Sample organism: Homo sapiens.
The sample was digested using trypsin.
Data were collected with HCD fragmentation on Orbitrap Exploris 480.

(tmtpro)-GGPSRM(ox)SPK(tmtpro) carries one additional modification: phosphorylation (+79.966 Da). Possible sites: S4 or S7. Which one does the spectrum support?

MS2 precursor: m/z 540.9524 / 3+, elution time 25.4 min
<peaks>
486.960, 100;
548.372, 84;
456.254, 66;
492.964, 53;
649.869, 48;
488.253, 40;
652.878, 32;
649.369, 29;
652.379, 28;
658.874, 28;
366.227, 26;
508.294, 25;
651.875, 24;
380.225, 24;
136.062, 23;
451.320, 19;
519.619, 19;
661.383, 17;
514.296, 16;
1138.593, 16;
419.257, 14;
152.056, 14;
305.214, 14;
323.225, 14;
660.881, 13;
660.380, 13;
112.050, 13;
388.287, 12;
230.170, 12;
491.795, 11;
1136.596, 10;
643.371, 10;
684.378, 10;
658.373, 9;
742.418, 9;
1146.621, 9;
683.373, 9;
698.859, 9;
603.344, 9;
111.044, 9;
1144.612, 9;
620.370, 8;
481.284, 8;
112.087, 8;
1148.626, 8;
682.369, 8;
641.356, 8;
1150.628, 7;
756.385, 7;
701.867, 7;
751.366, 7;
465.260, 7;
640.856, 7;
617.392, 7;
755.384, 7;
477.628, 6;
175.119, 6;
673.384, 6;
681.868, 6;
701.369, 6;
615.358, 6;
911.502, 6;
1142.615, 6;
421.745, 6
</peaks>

Evidence: b5++ at 380.225 and b4 at 603.344. Fits S7. Does not fit S4. The site is S7, and the peptide is written (tmtpro)-GGPSRM(ox)S(ph)PK(tmtpro).

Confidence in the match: almost certain, 99%
Annotated peaks: y2 at 548.37, b7-H3PO4++ at 488.25, precursor-H3PO4+++ at 508.29, b5++ at 380.23, y1 at 451.32, precursor-CH4SO+++ at 519.62, y7-CH4SO at 1138.59, b2 at 419.26, cleaved tag at 305.21, b5-NH3 at 742.42, b4 at 603.34, R-NH3 immonium at 112.09, y3-H3PO4 at 617.39